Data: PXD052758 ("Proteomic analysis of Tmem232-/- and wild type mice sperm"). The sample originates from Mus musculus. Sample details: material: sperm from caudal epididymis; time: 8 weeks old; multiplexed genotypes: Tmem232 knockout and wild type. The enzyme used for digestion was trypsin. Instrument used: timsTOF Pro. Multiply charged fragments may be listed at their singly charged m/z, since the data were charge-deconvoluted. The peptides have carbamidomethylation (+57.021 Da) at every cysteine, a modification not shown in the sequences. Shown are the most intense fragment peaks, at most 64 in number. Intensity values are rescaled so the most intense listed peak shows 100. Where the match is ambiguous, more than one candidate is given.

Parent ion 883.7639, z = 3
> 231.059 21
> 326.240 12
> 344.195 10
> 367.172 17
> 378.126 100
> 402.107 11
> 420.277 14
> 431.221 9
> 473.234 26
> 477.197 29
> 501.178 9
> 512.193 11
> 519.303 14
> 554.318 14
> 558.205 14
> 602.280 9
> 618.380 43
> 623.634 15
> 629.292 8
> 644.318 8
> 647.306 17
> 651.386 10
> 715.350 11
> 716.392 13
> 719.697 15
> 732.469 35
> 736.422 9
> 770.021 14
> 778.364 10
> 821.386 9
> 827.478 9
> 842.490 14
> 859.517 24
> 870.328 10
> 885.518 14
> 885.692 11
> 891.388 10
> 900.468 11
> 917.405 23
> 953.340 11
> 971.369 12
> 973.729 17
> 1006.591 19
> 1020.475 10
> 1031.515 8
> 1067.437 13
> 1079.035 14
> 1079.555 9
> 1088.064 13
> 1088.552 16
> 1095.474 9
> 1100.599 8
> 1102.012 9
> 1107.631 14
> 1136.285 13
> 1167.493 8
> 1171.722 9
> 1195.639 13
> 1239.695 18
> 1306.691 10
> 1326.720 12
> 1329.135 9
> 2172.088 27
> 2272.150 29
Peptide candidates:
#1 N(+0.98)DFVPVFESSSNSMTFQIVTGLTK	highly likely
Modified residues: deamidation on N1
Calculated mass: 2648.2680 Da
Intensity explained: 36%
From protein: CUB and zona pellucida-like domain-containing protein 1 (Cuzd1, P70412)
Location: 110-133
Organism: Mus musculus
Measured neutral mass: 2648.270 Da
Peak labels: y5 (519.303); y6 (618.380); y8 (859.517); y9 (1006.591); y10 (1107.631); y10^2+ (554.318); y21 (2272.150); b2 (231.059); b3 (378.126); b4 (477.197); y8-NH3 (842.490); internal FVP (344.195); internal PVFE (473.234)